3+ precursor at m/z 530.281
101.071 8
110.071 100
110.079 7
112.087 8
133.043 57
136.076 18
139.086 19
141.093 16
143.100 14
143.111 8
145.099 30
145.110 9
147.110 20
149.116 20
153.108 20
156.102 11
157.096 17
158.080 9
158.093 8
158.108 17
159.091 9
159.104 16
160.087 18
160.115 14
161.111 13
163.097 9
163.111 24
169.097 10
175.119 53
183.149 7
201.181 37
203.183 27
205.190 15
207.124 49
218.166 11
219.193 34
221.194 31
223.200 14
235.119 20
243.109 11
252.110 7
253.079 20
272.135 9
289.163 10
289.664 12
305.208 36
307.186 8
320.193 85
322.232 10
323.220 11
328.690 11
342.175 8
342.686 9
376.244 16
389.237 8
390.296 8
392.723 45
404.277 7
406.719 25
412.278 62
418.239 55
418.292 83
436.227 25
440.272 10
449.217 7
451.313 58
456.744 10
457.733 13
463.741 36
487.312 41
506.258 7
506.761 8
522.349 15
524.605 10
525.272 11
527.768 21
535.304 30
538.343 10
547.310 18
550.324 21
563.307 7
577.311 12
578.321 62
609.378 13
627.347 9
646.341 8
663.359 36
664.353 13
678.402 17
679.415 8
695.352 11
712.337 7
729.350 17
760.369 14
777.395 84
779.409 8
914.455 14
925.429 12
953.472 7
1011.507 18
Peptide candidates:
- [iTRAQ8plex]-LC[Carbamidomethyl]PHNQVFNR | 0.99
Mods: an iTRAQ 8-plex tag on the N-terminus and carbamidomethylation on C2
Elemental formula: C62[13C]7H109N22[15N]O18S
Share of listed intensity explained: 38%
Bonds covered: 9 of 9
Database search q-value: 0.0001
Protein match: Chitin-binding type-2 domain-containing protein (C7M84_008580, A0A3R7PPG5)
Taxon: Penaeus vannamei
Termini: one end was not made by the enzyme
Interpreted peaks: 101.071 is imm. Q; 110.071 is imm. H; 112.087 is imm. R-NH3; 133.043 is imm. C(cam); 158.093 is y1-NH3+; 175.119 is y1+; 272.135 is y2-NH3+; 289.163 is y2+; 342.175 is int(NQV); 390.296 is a1+; 406.719 is b4++; 418.292 is b1+; 436.227 is y3+; 449.217 is y7-NH3++; 457.733 is y7++; 463.741 is b5++; 506.258 is y8++; 506.761 is y8++ isotope; 524.605 is prec-NH3+++; 527.768 is b6++; 535.304 is y4+; 550.324 is a2+; 577.311 is b7++; 578.321 is b2+; 646.341 is y5-NH3+; 663.359 is y5+; 760.369 is y6-NH3+; 777.395 is y6+; 914.455 is y7+; 1011.507 is y8+

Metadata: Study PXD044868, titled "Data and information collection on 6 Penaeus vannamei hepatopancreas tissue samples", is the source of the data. Sample from Penaeus vannamei. Sample details: material: hepatopancreas; treatment: white spot syndrome virus infection; time: 12 h post infection. The digesting enzyme was trypsin. The instrument used was Q Exactive HF.